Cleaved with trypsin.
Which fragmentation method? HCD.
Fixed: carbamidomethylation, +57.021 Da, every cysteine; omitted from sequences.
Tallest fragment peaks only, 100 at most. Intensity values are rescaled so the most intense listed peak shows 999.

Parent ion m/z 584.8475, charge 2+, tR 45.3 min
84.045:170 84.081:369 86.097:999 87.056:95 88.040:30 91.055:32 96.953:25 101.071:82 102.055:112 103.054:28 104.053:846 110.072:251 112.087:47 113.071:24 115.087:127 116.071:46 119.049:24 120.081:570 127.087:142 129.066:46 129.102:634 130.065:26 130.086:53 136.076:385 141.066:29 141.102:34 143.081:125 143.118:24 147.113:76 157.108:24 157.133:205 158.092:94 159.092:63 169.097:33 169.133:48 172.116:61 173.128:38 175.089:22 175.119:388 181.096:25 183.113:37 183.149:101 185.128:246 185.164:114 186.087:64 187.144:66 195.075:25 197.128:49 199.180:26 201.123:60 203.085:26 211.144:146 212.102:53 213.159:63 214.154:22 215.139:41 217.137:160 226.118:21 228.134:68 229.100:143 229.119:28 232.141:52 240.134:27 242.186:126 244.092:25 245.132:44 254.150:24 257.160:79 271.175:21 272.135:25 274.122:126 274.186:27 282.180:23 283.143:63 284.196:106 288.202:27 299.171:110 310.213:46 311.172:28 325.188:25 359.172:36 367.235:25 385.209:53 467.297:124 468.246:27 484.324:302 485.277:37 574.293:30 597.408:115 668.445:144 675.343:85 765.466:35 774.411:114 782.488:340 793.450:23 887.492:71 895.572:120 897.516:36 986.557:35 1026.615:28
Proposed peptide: AAMLNALPIVR
How sure: 0.99
Modifications: none | Error: +0.6 ppm | Bonds covered: 8 of 10 | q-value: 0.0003 | Order not shown by the fragments: P8-I9
Labelled peaks: 86.097 is imm L/I, 87.056 is imm N, 104.053 is imm M, 112.087 is imm R-17, 115.087 is a2, 143.081 is b2, 157.108 is y1-18, 158.092 is y1-17, 175.119 is y1, 257.160 is y2-17, 274.122 is b3, 274.186 is y2, 282.180 is internal ALP, 299.171 is internal LNA, 310.213 is internal PIV, 359.172 is internal MLN, 467.297 is y4-17, 484.324 is y4, 597.408 is y5, 668.445 is y6, 765.466 is y7-17, 782.488 is y7, 895.572 is y8, 1026.615 is y9